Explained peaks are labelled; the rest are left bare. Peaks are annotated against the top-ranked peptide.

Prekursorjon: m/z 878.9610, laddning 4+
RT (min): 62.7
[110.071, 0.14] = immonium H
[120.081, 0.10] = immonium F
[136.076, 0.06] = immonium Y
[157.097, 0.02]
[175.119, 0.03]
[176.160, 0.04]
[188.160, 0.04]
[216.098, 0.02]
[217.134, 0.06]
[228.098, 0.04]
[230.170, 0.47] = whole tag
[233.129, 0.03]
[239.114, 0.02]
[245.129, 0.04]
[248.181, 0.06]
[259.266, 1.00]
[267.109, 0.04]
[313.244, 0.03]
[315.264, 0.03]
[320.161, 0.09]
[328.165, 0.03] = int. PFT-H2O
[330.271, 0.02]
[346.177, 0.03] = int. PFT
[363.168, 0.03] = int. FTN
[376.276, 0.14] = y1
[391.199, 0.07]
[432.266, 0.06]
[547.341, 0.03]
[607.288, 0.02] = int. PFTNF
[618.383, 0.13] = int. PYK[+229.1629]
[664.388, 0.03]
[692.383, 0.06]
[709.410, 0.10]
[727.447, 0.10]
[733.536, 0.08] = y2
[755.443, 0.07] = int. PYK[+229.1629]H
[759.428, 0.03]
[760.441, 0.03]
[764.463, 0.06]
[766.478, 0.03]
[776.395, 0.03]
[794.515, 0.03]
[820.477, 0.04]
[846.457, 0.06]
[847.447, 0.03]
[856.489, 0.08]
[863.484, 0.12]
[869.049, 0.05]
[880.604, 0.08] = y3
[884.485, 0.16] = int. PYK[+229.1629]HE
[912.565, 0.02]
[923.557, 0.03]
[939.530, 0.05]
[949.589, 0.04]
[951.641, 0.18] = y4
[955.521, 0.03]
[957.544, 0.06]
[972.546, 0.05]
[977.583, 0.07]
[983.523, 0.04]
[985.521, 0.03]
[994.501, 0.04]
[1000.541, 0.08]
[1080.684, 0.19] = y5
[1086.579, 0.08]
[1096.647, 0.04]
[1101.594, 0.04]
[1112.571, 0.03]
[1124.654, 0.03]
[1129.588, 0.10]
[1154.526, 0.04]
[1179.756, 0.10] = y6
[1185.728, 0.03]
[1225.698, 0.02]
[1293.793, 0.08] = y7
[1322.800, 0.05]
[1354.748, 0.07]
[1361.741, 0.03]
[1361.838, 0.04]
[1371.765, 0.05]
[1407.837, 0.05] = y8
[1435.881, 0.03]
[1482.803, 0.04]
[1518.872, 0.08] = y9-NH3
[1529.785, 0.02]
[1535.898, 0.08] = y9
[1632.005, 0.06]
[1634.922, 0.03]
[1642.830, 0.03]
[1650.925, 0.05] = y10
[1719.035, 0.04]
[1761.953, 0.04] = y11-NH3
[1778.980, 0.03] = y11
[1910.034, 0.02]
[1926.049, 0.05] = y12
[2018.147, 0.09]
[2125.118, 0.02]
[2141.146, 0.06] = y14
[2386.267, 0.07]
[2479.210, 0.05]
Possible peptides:
1) [+42.0106]-TTPYK[+229.1629]HEPFTNFQDQNNVEAFK[+229.1629]K[+229.1629]: fairly high
Share of listed intensity explained: 37%
Protein's organism: Bacillus subtilis
Order taken from the database: T1-F9, T10-N11

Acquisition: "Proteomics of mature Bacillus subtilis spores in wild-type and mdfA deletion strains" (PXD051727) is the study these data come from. Sample species: Bacillus subtilis PY79. Conditions of this sample: strain: PY79; material: mature spores; extract: high pH reversed-phase peptide fraction; fraction: 5. Digestion protease: trypsin. For these measurements the instrument was Orbitrap Fusion.